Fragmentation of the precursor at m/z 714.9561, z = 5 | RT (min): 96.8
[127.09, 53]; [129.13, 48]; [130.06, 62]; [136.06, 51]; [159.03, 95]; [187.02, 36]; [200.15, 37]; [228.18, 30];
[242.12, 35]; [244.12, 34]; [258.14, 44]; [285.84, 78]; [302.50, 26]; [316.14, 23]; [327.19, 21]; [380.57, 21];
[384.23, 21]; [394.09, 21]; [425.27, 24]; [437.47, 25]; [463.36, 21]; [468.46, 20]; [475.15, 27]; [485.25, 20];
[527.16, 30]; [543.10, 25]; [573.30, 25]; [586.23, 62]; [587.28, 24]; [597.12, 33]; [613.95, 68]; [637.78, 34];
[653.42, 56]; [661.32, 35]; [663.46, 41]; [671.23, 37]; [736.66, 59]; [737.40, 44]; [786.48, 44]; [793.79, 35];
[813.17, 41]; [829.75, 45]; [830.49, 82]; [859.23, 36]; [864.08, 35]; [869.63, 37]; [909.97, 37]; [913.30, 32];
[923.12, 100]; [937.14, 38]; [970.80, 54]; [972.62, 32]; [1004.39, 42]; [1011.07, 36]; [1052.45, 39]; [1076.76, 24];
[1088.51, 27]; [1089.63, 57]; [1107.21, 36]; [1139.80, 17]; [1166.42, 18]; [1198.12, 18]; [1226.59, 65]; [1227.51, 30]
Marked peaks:
302.50	y5²⁺
661.32	y6
380.57	y7²⁺
859.23	y8
1089.63	y10
1226.59	y11
613.95	y11²⁺
829.75	y15²⁺
923.12	y16²⁺
653.42	y17³⁺
1088.51	y19²⁺
864.08	b15²⁺
129.13	y1-H2O
258.14	a2
159.03	immonium W
1227.51	y11 iso1
ID: VWEFPPHTTEATCNLWSVFVHETVVGVSRDK
Assignment confidence: 99%
Modified residues: none; Molecular formula: C163H240N42O47S; Precursor error: +1.1 ppm; Taxon: Xenopus laevis; Precursor neutral mass: 3569.744 Da; Order not shown by the fragments: V1-T12, C13-N14, S17-V20, E22-T23, V27-K31

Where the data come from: Sample organism: Xenopus laevis. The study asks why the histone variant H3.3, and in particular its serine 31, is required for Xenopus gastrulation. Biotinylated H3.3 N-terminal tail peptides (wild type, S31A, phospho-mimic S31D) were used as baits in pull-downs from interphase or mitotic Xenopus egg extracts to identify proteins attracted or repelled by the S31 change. Digestion: trypsin. Fragmentation was carried out by HCD, with Orbitrap Fusion as the instrument. Fragment tolerance: 0.5 m/z.